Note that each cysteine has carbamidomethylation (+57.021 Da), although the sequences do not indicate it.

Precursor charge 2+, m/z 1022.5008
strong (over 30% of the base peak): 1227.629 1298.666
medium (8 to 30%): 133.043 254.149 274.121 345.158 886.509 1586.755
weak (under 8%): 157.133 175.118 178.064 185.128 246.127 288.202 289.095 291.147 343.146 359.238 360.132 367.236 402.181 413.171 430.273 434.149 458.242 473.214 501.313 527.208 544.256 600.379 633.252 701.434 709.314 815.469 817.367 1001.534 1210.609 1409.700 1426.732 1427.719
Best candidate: ALCLCQAPEDANTVAAALR (0.99)
Elemental formula: C84H142N26O29S2; Calculated mass: 2042.9877 Da; Precursor error: -0.3 ppm; Explained intensity: 91%; Cleavages seen: 16 of 18; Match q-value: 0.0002; Precursor neutral mass: 2042.987 Da
Explained peaks:
175.118,y1
288.202,y2
359.238,y3
430.273,y4
501.313,y5
600.379,y6
701.434,y7
815.469,y8
886.509,y9
1001.534,y10
1227.629,y12
1298.666,y13
1426.732,y14
1586.755,y15
185.128,b2
345.158,b3
458.242,b4
817.367,b7
1210.609,y12-NH3
1409.700,y14-NH3
157.133,a2
246.127,internal LC-CO
274.121,internal LC
289.095,internal CQ
360.132,internal CQA
402.181,internal LCQ
434.149,internal CLC
473.214,internal LCQA
527.208,internal PEDAN
133.043,imm. C(cam)

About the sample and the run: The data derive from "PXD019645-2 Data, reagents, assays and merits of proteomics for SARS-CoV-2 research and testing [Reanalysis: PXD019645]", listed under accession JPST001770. The protein sample was treated with trypsin for digestion. Data were collected on Orbitrap Fusion Lumos.